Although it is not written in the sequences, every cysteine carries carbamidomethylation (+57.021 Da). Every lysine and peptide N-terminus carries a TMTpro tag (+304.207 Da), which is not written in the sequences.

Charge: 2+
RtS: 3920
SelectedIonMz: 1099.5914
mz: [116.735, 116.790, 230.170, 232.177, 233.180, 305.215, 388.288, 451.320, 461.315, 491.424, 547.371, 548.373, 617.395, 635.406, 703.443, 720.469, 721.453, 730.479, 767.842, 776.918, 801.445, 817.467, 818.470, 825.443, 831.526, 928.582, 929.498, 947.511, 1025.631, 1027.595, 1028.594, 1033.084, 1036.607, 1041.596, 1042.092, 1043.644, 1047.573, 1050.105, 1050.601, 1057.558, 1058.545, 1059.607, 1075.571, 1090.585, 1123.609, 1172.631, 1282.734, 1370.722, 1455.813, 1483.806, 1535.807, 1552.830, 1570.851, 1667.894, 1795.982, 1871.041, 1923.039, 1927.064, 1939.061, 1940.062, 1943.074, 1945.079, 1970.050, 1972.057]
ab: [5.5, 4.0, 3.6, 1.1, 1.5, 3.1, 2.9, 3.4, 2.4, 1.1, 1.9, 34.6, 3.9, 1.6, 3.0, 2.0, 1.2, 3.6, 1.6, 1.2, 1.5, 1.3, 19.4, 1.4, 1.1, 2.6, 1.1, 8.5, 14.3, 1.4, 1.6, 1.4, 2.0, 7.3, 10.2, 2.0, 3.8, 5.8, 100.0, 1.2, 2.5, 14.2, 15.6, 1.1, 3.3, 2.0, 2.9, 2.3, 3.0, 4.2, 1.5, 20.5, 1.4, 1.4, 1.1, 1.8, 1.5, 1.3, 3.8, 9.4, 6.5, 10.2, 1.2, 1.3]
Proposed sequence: RLEDEQPPTLS[Phospho]PK 99%
Modifications: phosphorylation on S11
Monoisotopic mass: 2197.1641 Da
Protein match: Calcium-activated potassium channel subunit alpha-1 (Kcnma1, Q08460)
Taxon: Mus musculus
Measured neutral mass: 2197.168 Da
Peak labels: y1 +K (451.320), y2 +P (548.373), y5 +TLS[Phospho] (929.498), y7 +PP (1123.609), b1 +R (461.315), b3 +LE (703.443), b4 +D (818.470), b5 +E (947.511), b6 +Q (1075.571), b7 +P (1172.631), b9 +PT (1370.722), b10 +L (1483.806), y3-98 (617.395), y4-98 (730.479), y5-98 (831.526), y6-98 (928.582), y7-98 (1025.631), y9-98 (1282.734), b4-17 (801.445), b6-18 (1057.558), b6-17 (1058.545), b11-98 (1552.830), b11-98(2+) (776.918), b12-98(2+) (825.443), a6 (1047.573), a10 (1455.813), p-98(2+) (1050.601), p-18(2+) (1090.585), intact tag (305.215)

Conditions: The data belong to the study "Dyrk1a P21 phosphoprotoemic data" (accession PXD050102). Sample: Mus musculus. Recorded for this sample: material: whole brain; time: postnatal day 21; extract: phosphopeptide immunoaffinity enrichment. Cleavage enzyme: trypsin. Acquired on Orbitrap Fusion with HCD.